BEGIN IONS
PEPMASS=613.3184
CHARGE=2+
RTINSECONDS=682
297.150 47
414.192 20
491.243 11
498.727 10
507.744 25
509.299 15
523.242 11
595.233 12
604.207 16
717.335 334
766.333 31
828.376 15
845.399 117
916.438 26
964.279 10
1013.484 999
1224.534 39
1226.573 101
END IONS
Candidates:
1. LVPAQPEGGETK	highly likely, 90%
PTMs: none
Elemental formula: C53H88N14O19
Precursor mass error: -10.4 ppm
Backbone bonds with an ion: 5 of 11
Protein: Monothiol glutaredoxin-5, mitochondrial (PDIGIT_LOCUS11315, A0A9W4UPV0)
Protein's organism: Periconia digitata
Precursor neutral mass: 1224.622 Da
Fragment annotation:
491.243,y5
717.335,y7
845.399,y8
916.438,y9
1013.484,y10
509.299,b5
828.376,y8-17
414.192,y8-18^2
498.727,y10-17^2

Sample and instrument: Organism(s): Periconia digitata. Sample details: strain: Y3 (CNCM I-4278); material: mycelium. Enzyme used for proteolysis: trypsin. These spectra were measured on timsTOF Pro.